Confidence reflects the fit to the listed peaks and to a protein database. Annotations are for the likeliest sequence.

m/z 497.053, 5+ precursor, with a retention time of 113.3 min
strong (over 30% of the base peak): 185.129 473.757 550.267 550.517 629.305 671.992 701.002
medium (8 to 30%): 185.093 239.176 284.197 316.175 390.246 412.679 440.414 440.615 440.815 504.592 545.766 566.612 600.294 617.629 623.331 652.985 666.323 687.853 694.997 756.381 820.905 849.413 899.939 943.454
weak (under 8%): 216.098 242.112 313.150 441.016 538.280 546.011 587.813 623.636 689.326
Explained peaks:
390.246,y3 +KSR
473.757,y8²⁺
316.175,y8³⁺
538.280,y9²⁺ +E
587.813,y10²⁺ +V
623.331,y11²⁺ +A
687.853,y12²⁺ +E
756.381,y13²⁺ +H
504.592,y13³⁺
820.905,y14²⁺ +E
849.413,y15²⁺ +G
566.612,y15³⁺
899.939,y16²⁺ +T
600.294,y16³⁺
943.454,y17²⁺ +S
629.305,y17³⁺
652.985,y18³⁺ +A
671.992,y19³⁺ +G
701.002,y20³⁺ +S
440.414,y21⁵⁺ +P
185.129,b2 +AL
284.197,b3 +V
185.093,int(PS)
216.098,int(SGA)
242.112,int(PSG)
313.150,int(PSGA)
440.615,y21⁵⁺ M+1
440.815,y21⁵⁺ M+2
441.016,y21⁵⁺ M+3
Candidate: ALVPSGASTGEHEAVELRDGDKSR
Confidence: almost certain, 99%
Modifications: none; Monoisotopic mass: 2480.2255 Da; Intensity explained: 73%; Backbone bonds with an ion: 16 of 23; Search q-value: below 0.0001; Precursor neutral mass: 2480.229 Da

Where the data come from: Taxonomy: Staphylococcus aureus. The study examines how the atypical small RNA RsaC of Staphylococcus aureus controls the oxidative stress response, manganese import and nutritional immunity. Label-free proteomics compared cytoplasmic proteins of tested strains grown for 6 h in BHI or in manganese-depleted (chelex-treated) BHI with or without added MnCl2. The sample: material: cytoplasmic proteins; method: label-free nanoLC-MS/MS. The peptides result from digestion with trypsin.